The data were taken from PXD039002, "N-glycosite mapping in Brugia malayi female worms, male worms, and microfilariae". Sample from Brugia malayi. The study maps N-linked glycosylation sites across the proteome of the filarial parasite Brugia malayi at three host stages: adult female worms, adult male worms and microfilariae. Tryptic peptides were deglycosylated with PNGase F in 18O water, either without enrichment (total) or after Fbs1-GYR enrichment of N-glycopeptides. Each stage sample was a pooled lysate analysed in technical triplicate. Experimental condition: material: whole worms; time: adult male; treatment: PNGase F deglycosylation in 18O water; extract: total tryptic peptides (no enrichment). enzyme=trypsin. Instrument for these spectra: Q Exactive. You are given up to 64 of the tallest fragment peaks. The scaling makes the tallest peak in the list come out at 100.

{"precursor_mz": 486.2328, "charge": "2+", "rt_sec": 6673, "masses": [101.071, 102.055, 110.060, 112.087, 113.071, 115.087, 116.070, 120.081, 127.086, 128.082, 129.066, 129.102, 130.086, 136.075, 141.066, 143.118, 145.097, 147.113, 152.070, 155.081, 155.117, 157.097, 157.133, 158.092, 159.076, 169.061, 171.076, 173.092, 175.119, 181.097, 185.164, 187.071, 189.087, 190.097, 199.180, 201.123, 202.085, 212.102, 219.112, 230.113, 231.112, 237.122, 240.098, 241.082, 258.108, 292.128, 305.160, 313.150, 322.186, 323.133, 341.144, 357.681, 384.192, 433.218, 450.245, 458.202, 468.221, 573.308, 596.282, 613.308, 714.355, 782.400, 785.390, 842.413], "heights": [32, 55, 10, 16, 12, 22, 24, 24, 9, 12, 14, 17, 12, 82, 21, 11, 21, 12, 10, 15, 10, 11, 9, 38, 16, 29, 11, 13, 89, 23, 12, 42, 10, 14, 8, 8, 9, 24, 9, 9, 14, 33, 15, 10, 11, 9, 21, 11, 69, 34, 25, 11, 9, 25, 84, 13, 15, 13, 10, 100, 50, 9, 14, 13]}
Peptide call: EGATYQFR
Estimated confidence: confident, 99%
Alternatives: none found
Modifications: none | Calculated mass: 970.4508 Da | Mass error: +0.2 ppm | Organism: Brugia malayi | Residues the ladder does not order: none
Ion assignments:
y(1) 175.119
y(2) 322.186
y(3) 450.245
y(4) 613.308
y(5) 714.355
y(5)++ 357.681
y(6) 785.390
y(7) 842.413
b(2) 187.071
b(3) 258.108
y(1)-NH3 158.092
y(2)-NH3 305.160
y(3)-NH3 433.218
y(4)-NH3 596.282
y(6)-H2O++ 384.192
b(2)-H2O 169.061
b(3)-H2O 240.098
b(4)-H2O 341.144
a(1) 102.055
a(2) 159.076
a(3) 230.113
internal-GA 129.066
internal-AT-CO 145.097
internal-AT-H2O 155.081
internal-AT 173.092
internal-YQ 292.128
immonium Q 101.071
immonium R-NH3 112.087
immonium F 120.081
immonium Y 136.075